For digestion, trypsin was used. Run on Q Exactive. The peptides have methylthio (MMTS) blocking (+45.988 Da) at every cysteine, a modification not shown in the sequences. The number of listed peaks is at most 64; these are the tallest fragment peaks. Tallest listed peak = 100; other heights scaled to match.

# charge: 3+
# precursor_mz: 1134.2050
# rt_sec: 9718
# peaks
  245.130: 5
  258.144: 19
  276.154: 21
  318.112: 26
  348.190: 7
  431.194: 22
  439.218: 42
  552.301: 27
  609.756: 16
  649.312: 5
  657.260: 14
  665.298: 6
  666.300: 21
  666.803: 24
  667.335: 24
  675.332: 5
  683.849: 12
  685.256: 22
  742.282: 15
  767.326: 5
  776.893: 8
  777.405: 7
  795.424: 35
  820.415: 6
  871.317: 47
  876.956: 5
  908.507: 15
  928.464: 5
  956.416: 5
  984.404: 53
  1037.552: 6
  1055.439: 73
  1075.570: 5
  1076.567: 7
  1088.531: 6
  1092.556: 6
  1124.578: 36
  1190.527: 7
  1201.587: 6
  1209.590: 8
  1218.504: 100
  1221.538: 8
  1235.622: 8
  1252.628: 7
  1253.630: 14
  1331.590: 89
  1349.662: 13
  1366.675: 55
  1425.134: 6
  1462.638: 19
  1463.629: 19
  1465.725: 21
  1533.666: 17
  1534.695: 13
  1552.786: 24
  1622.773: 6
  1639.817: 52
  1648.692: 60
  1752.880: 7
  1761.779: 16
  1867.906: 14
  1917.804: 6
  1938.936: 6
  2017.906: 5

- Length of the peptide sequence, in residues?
  30 residues in total.

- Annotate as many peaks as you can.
  - y2, 276.154
- y3, 439.218
- y4, 552.301
- y5, 667.335
- y6, 795.424
- y7, 908.507
- y8, 1037.552
- y9, 1124.578
- y10, 1252.628
- y11, 1366.675
- y11 2+, 683.849
- y13, 1552.786
- y13 2+, 776.893
- y14, 1639.817
- y14 2+, 820.415
- y15, 1752.880
- y15 2+, 876.956
- y16, 1867.906
- y17, 1938.936
- b6, 685.256
- b7, 742.282
- b8, 871.317
- b9, 984.404
- b10, 1055.439
- b11, 1218.504
- b11 2+, 609.756
- b12, 1331.590
- b12 2+, 666.300
- b13, 1462.638
- b14, 1533.666
- b14 2+, 767.326
- b15, 1648.692
- b16, 1761.779
- b26 2+, 1425.134
- y2-H2O, 258.144
- y5-H2O, 649.312
- y6-H2O, 777.405
- y10-NH3, 1235.622
- y11-NH3, 1349.662
- y11-NH3 2+, 675.332
- y14-NH3, 1622.773
- b18-H2O, 1917.804
- b19-NH3, 2017.906
- a6, 657.260
- internal LM, 245.130
- internal MAD, 318.112
- internal IAY, 348.190
- internal LMAD, 431.194
- b12 2+ M+1, 666.803
- b13 M+1, 1463.629

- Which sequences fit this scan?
  1) (pyro)-QFSDSHGEIAYLMADISSVNQSEIKDIYEK, 99%

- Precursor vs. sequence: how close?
  Referenced to the computed m/z of 1134.2012, the error is +3.4 ppm.

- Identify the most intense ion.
  Ion b11 is the peak at m/z 1218.504: the first 11 residues (QFSDSHGEIAY), charge 1+.

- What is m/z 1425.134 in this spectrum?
  The identity of the m/z 1425.134 peak is b26 2+: the first 26 residues (QFSDSHGEIAYLMADISSVNQSEIKD), charge 2+.

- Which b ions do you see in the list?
  b6, b7, b8, b9, b10, b11, b12, b13, b14, b15, b16 and b26.